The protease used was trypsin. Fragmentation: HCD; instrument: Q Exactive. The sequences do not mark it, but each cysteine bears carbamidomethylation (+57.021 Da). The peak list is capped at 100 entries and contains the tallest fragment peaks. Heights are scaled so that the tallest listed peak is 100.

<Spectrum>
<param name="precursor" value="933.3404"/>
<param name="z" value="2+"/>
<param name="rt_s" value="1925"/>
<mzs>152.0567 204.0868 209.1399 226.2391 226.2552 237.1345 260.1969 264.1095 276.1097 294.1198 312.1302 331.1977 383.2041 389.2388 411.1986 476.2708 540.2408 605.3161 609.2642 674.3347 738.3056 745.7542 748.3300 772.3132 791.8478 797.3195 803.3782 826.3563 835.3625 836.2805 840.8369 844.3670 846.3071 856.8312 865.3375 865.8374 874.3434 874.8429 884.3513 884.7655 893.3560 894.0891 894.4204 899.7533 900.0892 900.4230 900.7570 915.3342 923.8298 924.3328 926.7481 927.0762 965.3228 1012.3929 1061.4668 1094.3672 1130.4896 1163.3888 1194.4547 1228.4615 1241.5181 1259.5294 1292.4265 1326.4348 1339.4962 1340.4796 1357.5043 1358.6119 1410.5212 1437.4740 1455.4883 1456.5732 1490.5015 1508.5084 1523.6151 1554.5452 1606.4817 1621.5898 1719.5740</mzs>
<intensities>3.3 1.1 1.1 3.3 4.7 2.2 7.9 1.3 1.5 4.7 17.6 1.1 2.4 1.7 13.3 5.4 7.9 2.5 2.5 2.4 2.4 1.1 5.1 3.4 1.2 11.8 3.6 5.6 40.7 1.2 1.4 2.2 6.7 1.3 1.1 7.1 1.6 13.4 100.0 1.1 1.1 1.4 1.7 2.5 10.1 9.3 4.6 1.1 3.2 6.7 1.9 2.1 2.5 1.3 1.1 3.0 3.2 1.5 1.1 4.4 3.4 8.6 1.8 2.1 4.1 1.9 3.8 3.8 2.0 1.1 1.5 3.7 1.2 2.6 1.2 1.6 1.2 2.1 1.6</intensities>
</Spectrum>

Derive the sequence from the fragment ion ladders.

The precursor, m/z 933.3404 with charge state 2+, has neutral mass 1864.666 Da.

y series read C-terminus first; origin at water plus a proton (19.018):
y2 260.1969: +241.1791 = possibly K + L/I (order not shown)
y3 389.2388: +129.0419 = E
y4 476.2708: +87.0320 = S
y5 605.3161: +129.0453 = E
y6 772.3132: +166.9971 = S(+79.97)
y? 1326.4348: +554.1216 = a stretch of undetermined residues
y? 1455.4883: +129.0535 = E
y? 1554.5452: +99.0569 = V
From the last y ion to the intact peptide (MH+): 311.13 = a stretch of undetermined residues

Take a proton (1.007) as the start and read the b series from the N-terminus:
b? 312.1302: +311.1229 = a stretch of undetermined residues
b? 411.1986: +99.0684 = V
b? 540.2408: +129.0422 = E
b? 836.2805: +296.0397 = a stretch of undetermined residues
b? 965.3228: +129.0423 = E
b? 1094.3672: +129.0444 = E
b? 1606.4817: +512.1145 = a stretch of undetermined residues
b? 1719.5740: +113.0923 = L/I
Between the last b ion and the whole peptide (MH+ - H2O): 128.09 = K

Reading, N- to C-terminus: <311.1229>VE<296.0397>EES(+79.97)ESELK (unresolved stretches are given as masses). L is written for L/I.

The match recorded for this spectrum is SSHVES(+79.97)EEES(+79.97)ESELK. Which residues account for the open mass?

SSH accounts for the 311.1229 gap (calc. 311.123).
S(+79.97)E accounts for the 296.0397 gap (calc. 296.041).
The peptide's calculated mass is 1864.665 Da.

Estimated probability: 0.99
What each peak is:
m/z 209.1399: internal-HV-CO
m/z 237.1345: internal-HV
m/z 260.1969: y2
m/z 294.1198: b3-H2O
m/z 312.1302: b3
m/z 383.2041: a4
m/z 389.2388: y3
m/z 411.1986: b4
m/z 476.2708: y4
m/z 540.2408: b5
m/z 605.3161: y5
m/z 609.2642: b6-H3PO4
m/z 674.3347: y6-H3PO4
m/z 738.3056: b7-H3PO4
m/z 772.3132: y6
m/z 797.3195: y13-H3PO4^2
m/z 803.3782: y7-H3PO4
m/z 836.2805: b7
m/z 840.8369: y14-H3PO4^2
m/z 846.3071: y13^2
m/z 884.3513: parent-H3PO4^2
m/z 924.3328: parent-H2O^2
m/z 965.3228: b8
m/z 1012.3929: y8-H2O
m/z 1061.4668: y9-H3PO4
m/z 1094.3672: b9
m/z 1163.3888: b10-H3PO4
m/z 1228.4615: y10-H3PO4
m/z 1292.4265: b11-H3PO4
m/z 1326.4348: y10
m/z 1357.5043: y11-H3PO4
m/z 1437.4740: y11-H2O
m/z 1455.4883: y11
m/z 1456.5732: y12-H3PO4
m/z 1508.5084: b13-H3PO4
m/z 1554.5452: y12
m/z 1606.4817: b13
m/z 1621.5898: b14-H3PO4
m/z 1719.5740: b14